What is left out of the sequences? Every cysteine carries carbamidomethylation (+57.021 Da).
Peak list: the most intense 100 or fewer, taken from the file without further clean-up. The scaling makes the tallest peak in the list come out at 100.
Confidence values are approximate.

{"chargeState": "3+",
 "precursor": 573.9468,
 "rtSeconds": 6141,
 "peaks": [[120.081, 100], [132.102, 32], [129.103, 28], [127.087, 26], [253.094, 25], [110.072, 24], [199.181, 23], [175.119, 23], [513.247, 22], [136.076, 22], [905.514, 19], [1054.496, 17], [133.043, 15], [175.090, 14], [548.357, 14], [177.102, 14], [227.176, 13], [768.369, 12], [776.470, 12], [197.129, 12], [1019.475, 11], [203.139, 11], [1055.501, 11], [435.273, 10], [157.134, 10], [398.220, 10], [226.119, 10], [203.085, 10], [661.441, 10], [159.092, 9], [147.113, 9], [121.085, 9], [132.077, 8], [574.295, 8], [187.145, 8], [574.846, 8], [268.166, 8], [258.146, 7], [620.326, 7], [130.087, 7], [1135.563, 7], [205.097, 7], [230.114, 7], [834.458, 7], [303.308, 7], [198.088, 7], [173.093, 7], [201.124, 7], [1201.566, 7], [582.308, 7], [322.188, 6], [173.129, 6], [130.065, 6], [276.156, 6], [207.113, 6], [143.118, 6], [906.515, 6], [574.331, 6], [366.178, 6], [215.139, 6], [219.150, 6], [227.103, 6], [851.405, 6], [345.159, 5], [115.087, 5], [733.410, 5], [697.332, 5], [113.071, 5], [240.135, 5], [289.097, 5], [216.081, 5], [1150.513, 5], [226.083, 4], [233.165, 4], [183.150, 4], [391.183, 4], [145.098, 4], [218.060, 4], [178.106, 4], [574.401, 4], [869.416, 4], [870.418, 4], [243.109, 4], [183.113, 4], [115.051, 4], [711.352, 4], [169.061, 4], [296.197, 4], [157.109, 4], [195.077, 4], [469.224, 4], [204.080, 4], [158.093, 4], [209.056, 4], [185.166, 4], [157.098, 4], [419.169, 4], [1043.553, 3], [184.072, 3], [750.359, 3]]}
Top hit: FLHDPSATQGFVGCAL (99%)
Theoretical neutral mass: 1718.8086 Da
Intensity explained: 33%
Backbone bonds with an ion: 9 of 15
Observed mass: 1718.819 Da
Peaks accounted for: 110.072 immonium H | 120.081 immonium F | 121.085 immonium F 13C | 132.102 y1 | 133.043 immonium C(cam) | 203.139 y2 | 233.165 a2 | 289.097 internal GCA | 345.159 y3-18 | 366.178 internal LHD | 398.220 b3 | 513.247 b4 | 697.332 b6 | 750.359 b7-18 | 768.369 b7 | 851.405 y8 | 869.416 b8 | 870.418 b8 13C | 1054.496 b10 | 1055.501 b10 13C | 1201.566 b11

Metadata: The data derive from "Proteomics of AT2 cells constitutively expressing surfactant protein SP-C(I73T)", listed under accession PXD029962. The sample under study is from Mus musculus. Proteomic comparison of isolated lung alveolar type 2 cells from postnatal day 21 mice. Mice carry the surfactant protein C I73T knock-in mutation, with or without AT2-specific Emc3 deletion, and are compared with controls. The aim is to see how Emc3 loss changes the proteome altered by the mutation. Sample conditions: strain: C57BL/6J; material: isolated lung alveolar type 2 cells; genotype: wild type (WT/CreERT). The protein sample was treated with trypsin for digestion. Instrument and fragmentation method: Q Exactive HF, HCD.